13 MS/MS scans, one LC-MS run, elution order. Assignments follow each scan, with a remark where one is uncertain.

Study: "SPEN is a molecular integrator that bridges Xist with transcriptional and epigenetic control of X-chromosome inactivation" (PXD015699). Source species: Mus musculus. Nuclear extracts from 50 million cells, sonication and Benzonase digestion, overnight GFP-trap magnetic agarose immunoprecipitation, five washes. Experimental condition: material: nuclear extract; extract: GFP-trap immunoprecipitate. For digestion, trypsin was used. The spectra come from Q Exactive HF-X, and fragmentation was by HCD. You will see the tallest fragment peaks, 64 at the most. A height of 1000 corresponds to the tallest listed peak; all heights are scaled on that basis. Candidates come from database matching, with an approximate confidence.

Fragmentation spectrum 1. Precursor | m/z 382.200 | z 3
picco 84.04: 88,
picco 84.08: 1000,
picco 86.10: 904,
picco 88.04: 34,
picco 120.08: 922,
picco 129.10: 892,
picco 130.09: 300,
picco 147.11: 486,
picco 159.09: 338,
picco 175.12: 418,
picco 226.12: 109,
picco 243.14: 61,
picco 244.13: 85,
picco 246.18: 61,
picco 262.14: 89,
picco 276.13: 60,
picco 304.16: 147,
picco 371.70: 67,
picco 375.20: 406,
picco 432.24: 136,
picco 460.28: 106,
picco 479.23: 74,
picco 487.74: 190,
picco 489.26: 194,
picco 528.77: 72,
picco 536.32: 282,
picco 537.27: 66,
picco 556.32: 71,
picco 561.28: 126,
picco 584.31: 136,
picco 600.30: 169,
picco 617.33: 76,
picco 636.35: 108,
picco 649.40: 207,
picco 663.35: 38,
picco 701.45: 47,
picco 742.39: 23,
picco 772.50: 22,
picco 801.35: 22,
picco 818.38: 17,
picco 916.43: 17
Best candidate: AVREQWAER (99%)
Fragment matches: 84.04 = imm. E-H2O | 159.09 = imm. W | 175.12 = y1+ | 304.16 = y2+ | 375.20 = y3+ | 479.23 = y7-NH3++ | 487.74 = y7++ | 528.77 = y8-NH3++ | 537.27 = y8++ | 561.28 = y4+ | 584.31 = b5+ | 801.35 = y6-NH3+ | 818.38 = y6+

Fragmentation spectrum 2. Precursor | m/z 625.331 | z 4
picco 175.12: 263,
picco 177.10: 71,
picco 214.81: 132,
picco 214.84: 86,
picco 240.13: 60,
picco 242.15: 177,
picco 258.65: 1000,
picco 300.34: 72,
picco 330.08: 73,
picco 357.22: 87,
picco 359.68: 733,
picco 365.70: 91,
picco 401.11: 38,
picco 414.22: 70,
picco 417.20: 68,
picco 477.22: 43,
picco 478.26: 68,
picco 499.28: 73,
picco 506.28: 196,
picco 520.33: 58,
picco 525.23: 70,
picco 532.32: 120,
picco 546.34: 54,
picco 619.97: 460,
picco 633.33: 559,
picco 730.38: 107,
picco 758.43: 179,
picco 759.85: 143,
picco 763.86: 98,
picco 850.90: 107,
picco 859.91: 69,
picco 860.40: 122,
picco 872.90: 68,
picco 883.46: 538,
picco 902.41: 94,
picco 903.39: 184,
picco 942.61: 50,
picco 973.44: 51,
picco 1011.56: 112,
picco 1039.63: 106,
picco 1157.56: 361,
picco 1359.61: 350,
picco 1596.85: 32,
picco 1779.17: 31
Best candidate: LGANQENQQPNHQPPGKKPFLR (90%)
Fragment matches: 175.12 = y1+ | 242.15 = b3+ | 520.33 = y9++ | 532.32 = y4+ | 758.43 = y13++ | 942.61 = y8+ | 1039.63 = y9+
Looks chimeric with: LSRFEPPQSDSDGQRR, 3+, precursor 625.64. Ions: 357.22 = b3+ | 633.33 = b5+ | 730.38 = b6+ | 1157.56 = b10+ | 1359.61 = b12+

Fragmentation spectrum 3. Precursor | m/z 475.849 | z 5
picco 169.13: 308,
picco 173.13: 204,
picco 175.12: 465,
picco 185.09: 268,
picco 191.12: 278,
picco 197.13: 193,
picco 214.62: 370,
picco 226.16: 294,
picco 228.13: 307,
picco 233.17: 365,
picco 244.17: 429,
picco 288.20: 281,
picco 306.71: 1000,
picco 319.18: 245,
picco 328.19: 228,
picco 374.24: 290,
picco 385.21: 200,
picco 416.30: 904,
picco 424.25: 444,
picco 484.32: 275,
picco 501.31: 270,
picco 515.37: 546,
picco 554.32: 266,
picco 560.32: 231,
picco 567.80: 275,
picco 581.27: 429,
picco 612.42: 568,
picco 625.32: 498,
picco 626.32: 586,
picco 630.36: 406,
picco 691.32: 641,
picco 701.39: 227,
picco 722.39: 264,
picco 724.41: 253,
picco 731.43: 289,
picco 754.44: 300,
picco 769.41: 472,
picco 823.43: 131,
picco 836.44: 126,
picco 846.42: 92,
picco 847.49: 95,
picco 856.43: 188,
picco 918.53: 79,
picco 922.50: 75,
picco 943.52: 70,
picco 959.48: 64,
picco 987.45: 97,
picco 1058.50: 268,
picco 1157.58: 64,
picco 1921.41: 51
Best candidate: LNRQQTDMAVNWAGGLHHAKK (90%)
Fragment matches: 228.13 = b2+ | 424.25 = y8++ | 847.49 = y8+ | 856.43 = b7+ | 918.53 = y9+ | 959.48 = a8+ | 987.45 = b8+ | 1058.50 = b9+ | 1157.58 = b10+

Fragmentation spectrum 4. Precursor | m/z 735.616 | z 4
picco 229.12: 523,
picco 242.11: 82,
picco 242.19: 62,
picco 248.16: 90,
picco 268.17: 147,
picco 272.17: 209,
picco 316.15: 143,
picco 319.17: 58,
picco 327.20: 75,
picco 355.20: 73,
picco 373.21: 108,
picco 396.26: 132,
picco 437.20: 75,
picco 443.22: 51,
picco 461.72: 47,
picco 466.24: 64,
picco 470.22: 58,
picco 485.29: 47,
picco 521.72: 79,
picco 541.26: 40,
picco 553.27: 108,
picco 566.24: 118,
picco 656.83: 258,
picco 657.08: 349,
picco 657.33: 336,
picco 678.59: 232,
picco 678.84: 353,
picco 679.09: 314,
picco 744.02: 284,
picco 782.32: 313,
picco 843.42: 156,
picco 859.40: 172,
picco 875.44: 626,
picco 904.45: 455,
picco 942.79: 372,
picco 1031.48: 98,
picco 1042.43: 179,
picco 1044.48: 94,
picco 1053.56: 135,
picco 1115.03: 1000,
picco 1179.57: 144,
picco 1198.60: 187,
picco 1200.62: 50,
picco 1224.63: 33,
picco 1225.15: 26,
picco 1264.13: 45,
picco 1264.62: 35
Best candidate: IDSPGLKPASQQVYRKEPYSEEMMR (90%)
Fragment matches: 229.12 = b2+ | 242.11 = int. SPG | 242.19 = int. LK | 268.17 = int. PGL | 316.15 = b3+ | 355.20 = int. KEP | 396.26 = int. PGLK | 437.20 = y3+ | 470.22 = b5+ | 521.72 = y8++ | 566.24 = y4+ | 656.83 = y22++++ | 657.08 = y22++++ iso1 | 657.33 = y22++++ iso2 | 678.59 = y23++++ | 678.84 = y23++++ iso1 | 679.09 = y23++++ iso2 | 782.32 = y6+ | 859.40 = y13++ | 875.44 = y22+++ | 904.45 = y23+++ | 942.79 = y24+++ | 1042.43 = y8+ | 1115.03 = y18++ | 1264.13 = y21++

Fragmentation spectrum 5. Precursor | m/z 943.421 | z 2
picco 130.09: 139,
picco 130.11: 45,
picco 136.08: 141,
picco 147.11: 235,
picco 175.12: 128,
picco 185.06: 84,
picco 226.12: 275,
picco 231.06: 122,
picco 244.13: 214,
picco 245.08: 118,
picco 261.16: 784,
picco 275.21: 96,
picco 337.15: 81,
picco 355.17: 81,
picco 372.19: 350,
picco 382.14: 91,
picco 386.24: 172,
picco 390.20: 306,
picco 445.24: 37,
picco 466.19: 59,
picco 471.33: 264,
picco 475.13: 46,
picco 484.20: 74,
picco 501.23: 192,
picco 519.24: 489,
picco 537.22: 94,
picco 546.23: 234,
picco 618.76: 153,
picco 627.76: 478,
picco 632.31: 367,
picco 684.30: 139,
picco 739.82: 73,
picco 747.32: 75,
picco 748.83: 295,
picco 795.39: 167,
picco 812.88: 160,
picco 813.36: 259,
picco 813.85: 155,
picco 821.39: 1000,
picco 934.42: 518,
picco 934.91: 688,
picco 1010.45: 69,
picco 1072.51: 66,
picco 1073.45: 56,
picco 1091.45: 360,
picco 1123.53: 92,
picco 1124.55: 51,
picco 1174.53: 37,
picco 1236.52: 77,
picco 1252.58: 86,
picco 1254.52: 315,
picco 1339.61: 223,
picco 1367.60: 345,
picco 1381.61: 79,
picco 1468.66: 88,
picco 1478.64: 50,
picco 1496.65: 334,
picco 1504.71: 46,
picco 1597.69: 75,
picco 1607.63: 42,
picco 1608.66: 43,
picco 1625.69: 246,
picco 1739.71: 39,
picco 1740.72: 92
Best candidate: EDHGRGYFEYIEENK (99%)
Fragment matches: 130.09 = y1-NH3+ | 136.08 = imm. Y | 147.11 = y1+ | 244.13 = y2-NH3+ | 245.08 = b2+ | 261.16 = y2+ | 372.19 = y3-H2O+ | 382.14 = b3+ | 390.20 = y3+ | 501.23 = y4-H2O+ | 519.24 = y4+ | 537.22 = b9-H2O++ | 546.23 = b9++ | 618.76 = b10-H2O++ | 627.76 = b10++ | 684.30 = b11++ | 739.82 = b12-H2O++ | 748.83 = b12++ | 795.39 = y6+ | 812.88 = y13-NH3++ | 821.39 = y13++ | 934.42 = precursor-H2O++ | 934.91 = precursor-NH3++ | 1073.45 = b9-H2O+ | 1091.45 = b9+ | 1236.52 = b10-H2O+ | 1254.52 = b10+ | 1339.61 = a11+ | 1367.60 = b11+ | 1468.66 = a12+ | 1478.64 = b12-H2O+ | 1496.65 = b12+ | 1504.71 = y12+ | 1597.69 = a13+ | 1608.66 = b13-NH3+ | 1625.69 = b13+

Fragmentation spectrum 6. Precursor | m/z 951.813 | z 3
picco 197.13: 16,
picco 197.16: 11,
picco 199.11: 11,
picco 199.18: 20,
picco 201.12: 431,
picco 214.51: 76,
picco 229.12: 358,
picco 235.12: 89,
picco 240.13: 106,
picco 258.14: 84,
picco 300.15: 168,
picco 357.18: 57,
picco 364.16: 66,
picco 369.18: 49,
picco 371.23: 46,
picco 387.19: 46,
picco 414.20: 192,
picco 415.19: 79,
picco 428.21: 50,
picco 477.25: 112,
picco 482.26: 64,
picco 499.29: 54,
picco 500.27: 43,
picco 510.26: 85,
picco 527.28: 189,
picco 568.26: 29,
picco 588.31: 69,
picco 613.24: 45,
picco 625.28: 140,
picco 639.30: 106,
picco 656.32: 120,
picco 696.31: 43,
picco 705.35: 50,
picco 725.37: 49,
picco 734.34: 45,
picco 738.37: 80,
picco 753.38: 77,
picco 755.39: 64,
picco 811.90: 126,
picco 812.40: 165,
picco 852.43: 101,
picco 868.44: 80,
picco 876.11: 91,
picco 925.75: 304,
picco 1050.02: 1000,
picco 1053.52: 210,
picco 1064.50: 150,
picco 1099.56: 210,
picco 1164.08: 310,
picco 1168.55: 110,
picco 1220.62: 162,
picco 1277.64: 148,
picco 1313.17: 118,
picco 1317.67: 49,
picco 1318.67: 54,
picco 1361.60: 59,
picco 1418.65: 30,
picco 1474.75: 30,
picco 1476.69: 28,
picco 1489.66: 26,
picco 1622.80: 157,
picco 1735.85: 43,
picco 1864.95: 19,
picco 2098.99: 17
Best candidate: DLANLEVPHELPTKQDGSGVKGYEEK (99%)
Fragment matches: 197.13 = int. VP | 199.11 = int. PT | 201.12 = a2+ | 229.12 = b2+ | 235.12 = int. PH | 258.14 = y2-H2O+ | 300.15 = b3+ | 357.18 = int. NLE | 364.16 = int. PHE | 387.19 = y3-H2O+ | 414.20 = b4+ | 428.21 = int. ANLE | 477.25 = int. PHEL | 499.29 = a5+ | 510.26 = b5-NH3+ | 527.28 = b5+ | 568.26 = y4+ | 625.28 = y5+ | 639.30 = b6-NH3+ | 656.32 = b6+ | 738.37 = b7-NH3+ | 753.38 = y6+ | 755.39 = b7+ | 811.90 = y15++ | 812.40 = y15++ iso1 | 868.44 = y16++ | 1050.02 = y19++ | 1053.52 = y10+ | 1099.56 = y20++ | 1164.08 = y21++ | 1168.55 = y11+ | 1220.62 = y22++ | 1277.64 = y23++ | 1313.17 = y24++ | 1622.80 = y15+

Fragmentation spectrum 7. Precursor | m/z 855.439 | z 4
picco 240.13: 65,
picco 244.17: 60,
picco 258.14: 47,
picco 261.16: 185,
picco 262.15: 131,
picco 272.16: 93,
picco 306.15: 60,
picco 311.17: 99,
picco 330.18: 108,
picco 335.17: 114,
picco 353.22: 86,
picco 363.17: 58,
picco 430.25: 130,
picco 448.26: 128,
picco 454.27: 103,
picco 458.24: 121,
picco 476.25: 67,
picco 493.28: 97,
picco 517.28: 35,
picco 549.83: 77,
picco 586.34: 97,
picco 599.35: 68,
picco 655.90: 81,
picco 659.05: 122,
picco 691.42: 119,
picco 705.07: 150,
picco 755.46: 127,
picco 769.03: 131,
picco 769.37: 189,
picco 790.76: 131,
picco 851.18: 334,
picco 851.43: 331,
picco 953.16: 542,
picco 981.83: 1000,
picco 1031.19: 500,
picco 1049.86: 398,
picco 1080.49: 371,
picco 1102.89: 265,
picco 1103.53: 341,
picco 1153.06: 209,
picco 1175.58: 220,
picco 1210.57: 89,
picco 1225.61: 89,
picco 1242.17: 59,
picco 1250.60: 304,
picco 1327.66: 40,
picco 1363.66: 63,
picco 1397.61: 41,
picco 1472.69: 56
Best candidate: LGTGFSDEELEEHHQSLQALVLPTPRPYVR (90%)
Fragment matches: 244.17 = a3+ | 272.16 = b3+ | 306.15 = int. TGF | 311.17 = b4-H2O+ | 363.17 = int. GTGF | 448.26 = a5+ | 458.24 = b5-H2O+ | 476.25 = b5+ | 493.28 = y8++ | 517.28 = y4-NH3+ | 549.83 = y9++ | 599.35 = y10++ | 655.90 = y11++ | 659.05 = y17+++ | 691.42 = y12++ | 755.46 = y13++ | 790.76 = y20+++ | 851.18 = precursor-NH3++++ | 851.43 = precursor-NH3++++ iso1 | 981.83 = y25+++ | 1049.86 = y27+++ | 1242.17 = y21++

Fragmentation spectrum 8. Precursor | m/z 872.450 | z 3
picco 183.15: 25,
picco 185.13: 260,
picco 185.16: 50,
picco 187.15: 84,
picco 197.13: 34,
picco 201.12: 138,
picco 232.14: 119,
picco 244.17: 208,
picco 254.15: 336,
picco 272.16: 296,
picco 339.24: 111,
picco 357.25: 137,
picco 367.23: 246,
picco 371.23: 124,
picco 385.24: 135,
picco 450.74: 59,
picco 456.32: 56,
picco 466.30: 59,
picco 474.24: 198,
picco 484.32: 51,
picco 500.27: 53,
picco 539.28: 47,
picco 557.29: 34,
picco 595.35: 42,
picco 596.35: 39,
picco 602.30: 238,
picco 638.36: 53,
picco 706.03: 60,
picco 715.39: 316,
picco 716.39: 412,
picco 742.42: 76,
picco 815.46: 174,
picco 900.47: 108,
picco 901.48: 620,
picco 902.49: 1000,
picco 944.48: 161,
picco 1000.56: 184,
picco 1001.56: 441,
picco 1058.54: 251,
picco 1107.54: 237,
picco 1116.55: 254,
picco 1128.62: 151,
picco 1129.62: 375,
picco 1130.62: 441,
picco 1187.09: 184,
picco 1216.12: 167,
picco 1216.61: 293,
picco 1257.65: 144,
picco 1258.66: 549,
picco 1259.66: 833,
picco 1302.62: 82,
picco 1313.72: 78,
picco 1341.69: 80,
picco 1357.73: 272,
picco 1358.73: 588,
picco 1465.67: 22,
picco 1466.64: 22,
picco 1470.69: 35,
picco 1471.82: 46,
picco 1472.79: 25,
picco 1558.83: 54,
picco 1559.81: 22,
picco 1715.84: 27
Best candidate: AITVDPIRGNLYWTDWNREAPK (90%)
Fragment matches: 185.13 = b2+ | 244.17 = y2+ | 357.25 = a4+ | 367.23 = b4-H2O+ | 385.24 = b4+ | 450.74 = y7++ | 500.27 = b5+ | 900.47 = y7+ | 1058.54 = y17++ | 1107.54 = y18-NH3++ | 1116.55 = y9+ | 1216.12 = y20++ | 1216.61 = y20++ iso1 | 1302.62 = y10+ | 1313.72 = b12+ | 1465.67 = y11+
Looks chimeric with: LASIVEQVSVLQNQGR, 2+, precursor 870.98. Ions: 232.14 = y2+ | 272.16 = b3+ | 474.24 = y4+ | 602.30 = y5+ | 715.39 = y6+ | 901.48 = y8+ | 1000.56 = y9+ | 1128.62 = y10+ | 1257.65 = y11+

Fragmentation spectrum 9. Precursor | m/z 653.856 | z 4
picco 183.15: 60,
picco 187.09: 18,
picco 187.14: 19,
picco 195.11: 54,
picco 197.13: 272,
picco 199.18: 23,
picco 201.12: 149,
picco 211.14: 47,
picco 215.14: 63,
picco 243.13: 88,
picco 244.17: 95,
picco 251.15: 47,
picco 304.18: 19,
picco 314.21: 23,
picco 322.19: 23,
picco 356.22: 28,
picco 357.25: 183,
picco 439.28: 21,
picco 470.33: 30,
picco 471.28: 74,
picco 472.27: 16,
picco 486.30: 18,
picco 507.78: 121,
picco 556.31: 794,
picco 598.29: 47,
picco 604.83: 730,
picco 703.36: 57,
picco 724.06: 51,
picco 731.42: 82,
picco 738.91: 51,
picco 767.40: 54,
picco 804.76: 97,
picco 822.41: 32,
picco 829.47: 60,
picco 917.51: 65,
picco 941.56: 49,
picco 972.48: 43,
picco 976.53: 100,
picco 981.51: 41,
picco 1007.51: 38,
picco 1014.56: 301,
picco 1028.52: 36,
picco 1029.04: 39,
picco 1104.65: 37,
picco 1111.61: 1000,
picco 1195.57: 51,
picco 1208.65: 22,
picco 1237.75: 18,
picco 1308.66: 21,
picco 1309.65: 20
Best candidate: SILEIMHKEAQDIKFTEEIPLK (90%)
Fragment matches: 201.12 = b2+ | 314.21 = b3+ | 357.25 = y3+ | 470.33 = y4+ | 724.06 = y18+++ | 804.76 = y20+++ | 829.47 = y7+ | 976.53 = y8+ | 1007.51 = b17++ | 1029.04 = y17++

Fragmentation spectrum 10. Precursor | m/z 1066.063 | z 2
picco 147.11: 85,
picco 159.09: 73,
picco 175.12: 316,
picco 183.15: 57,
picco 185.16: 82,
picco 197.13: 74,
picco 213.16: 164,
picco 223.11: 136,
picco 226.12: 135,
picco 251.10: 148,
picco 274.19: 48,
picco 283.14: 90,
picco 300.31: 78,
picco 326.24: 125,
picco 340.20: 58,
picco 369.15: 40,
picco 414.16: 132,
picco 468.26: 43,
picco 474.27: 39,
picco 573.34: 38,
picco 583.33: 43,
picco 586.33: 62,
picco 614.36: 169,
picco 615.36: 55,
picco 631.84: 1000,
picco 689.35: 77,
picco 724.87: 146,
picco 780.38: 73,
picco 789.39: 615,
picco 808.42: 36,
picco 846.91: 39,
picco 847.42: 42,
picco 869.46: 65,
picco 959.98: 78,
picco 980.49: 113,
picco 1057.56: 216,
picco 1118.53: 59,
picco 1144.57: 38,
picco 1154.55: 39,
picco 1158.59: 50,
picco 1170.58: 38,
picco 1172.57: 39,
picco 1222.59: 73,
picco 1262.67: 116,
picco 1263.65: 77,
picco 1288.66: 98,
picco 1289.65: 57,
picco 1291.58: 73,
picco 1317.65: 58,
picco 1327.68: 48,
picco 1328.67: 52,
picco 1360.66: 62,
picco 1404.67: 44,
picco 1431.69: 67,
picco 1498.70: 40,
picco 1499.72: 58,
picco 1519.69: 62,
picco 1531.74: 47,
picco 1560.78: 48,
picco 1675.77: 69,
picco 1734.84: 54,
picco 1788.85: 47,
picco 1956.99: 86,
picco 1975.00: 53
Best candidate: IVILDEADSMTSAAQAALRR (90%)
Fragment matches: 175.12 = y1+ | 185.16 = a2+ | 213.16 = b2+ | 326.24 = b3+ | 631.84 = y12++ | 689.35 = y13++ | 724.87 = y14++ | 780.38 = y15-H2O++ | 789.39 = y15++ | 846.91 = y16++ | 869.46 = b8+ | 959.98 = y18++ | 1057.56 = precursor-NH3++ | 1170.58 = b11-H2O+ | 1262.67 = y12+ | 1360.66 = y13-NH3+ | 1431.69 = y14-NH3+ | 1675.77 = y16-NH3+ | 1788.85 = y17-NH3+ | 1956.99 = b19+

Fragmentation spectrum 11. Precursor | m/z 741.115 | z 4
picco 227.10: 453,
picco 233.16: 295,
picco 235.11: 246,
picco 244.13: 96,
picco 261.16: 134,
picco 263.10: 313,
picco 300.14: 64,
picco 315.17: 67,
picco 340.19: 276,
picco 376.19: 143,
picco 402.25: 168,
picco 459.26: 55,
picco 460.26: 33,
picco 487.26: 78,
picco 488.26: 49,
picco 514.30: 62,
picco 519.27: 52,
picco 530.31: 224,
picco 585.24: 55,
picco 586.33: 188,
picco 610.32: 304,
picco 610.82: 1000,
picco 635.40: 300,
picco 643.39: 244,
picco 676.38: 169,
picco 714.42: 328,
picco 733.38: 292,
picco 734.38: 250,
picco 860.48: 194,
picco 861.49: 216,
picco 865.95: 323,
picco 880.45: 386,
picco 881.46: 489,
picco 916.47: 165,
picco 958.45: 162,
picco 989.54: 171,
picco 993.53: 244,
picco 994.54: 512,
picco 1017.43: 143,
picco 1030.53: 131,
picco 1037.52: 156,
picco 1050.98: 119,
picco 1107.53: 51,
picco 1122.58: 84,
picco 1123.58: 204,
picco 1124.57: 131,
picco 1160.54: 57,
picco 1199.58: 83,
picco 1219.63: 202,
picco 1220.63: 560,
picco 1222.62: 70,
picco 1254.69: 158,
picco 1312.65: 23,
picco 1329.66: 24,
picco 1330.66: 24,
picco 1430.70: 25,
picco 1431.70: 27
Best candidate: NKEGDTAWDLTPERSDVWFALQLNR (90%)
Fragment matches: 315.17 = int. KEG | 402.25 = y3+ | 460.26 = int. FALQ | 530.31 = y4+ | 643.39 = y5+ | 714.42 = y6+ | 861.49 = y7+ | 865.95 = y14++ | 916.47 = y15++ | 1017.43 = b9+ | 1030.53 = y17++ | 1050.98 = b18++ | 1123.58 = y18++
Looks chimeric with: LFPELFTTENLR, 2+, precursor 740.40. Ions: 261.16 = b2+ | 487.26 = b4+ | 733.38 = y6+ | 880.45 = y7+ | 993.53 = y8+ | 1122.58 = y9+ | 1219.63 = y10+

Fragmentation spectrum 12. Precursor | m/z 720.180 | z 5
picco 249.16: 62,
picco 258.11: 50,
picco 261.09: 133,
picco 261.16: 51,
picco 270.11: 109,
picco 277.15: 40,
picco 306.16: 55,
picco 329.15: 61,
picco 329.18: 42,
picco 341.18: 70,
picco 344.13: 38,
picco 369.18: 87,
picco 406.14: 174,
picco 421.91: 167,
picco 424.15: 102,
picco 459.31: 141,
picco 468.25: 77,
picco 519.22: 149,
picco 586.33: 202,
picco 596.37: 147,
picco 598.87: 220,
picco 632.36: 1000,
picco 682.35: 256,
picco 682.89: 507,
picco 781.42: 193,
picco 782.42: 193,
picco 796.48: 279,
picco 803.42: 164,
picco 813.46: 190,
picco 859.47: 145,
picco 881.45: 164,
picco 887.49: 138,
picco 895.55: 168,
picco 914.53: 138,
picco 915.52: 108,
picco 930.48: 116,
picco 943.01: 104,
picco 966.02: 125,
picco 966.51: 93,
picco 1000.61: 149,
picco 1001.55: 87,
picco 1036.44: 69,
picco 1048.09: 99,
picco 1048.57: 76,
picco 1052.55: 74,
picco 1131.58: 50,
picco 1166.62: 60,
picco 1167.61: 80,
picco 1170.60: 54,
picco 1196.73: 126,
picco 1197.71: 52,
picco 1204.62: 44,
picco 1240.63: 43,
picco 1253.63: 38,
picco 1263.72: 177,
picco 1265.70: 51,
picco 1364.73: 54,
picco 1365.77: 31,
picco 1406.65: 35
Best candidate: EMYLAEQVTNNLKELTQQVTPGDVVSIHGVRK (90%)
Fragment matches: 249.16 = int. YL-CO | 258.11 = int. EQ | 261.09 = b2+ | 270.11 = int. PGD | 277.15 = int. YL | 329.15 = int. AEQ | 329.18 = int. QVT | 369.18 = int. PGDV | 406.14 = b3-H2O+ | 421.91 = y12+++ | 424.15 = b3+ | 459.31 = y4+ | 468.25 = int. PGDVV | 519.22 = b4-H2O+ | 596.37 = y5+ | 632.36 = y12++ | 682.89 = y13++ | 796.48 = y7+ | 895.55 = y8+ | 1263.72 = y12+ | 1406.65 = b12+

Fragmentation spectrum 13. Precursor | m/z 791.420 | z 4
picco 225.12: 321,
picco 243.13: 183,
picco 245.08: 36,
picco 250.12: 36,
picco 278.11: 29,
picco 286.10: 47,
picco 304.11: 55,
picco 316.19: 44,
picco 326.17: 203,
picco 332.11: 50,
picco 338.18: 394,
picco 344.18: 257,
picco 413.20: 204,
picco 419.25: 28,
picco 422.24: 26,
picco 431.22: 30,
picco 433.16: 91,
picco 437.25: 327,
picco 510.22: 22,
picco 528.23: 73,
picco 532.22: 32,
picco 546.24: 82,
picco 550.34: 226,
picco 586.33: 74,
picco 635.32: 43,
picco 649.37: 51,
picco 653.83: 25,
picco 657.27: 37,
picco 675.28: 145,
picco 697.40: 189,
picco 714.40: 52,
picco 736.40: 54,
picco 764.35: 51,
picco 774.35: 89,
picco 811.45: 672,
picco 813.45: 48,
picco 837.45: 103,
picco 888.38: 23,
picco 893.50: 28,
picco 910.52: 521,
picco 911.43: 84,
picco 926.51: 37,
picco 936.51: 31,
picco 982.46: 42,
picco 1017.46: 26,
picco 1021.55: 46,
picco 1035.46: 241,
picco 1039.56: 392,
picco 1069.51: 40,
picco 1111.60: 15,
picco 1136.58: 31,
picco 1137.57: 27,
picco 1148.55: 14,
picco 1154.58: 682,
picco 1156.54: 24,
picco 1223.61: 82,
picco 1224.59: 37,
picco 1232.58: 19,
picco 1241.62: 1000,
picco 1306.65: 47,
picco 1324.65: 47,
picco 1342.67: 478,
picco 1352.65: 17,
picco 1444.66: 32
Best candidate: LASIVEQVSVLQNQGREMMLVTSGAVAFGK (60%)
Fragment matches: 422.24 = y4+ | 649.37 = y7+ | 736.40 = y8+ | 837.45 = y9+ | 926.51 = b17++ | 936.51 = y10+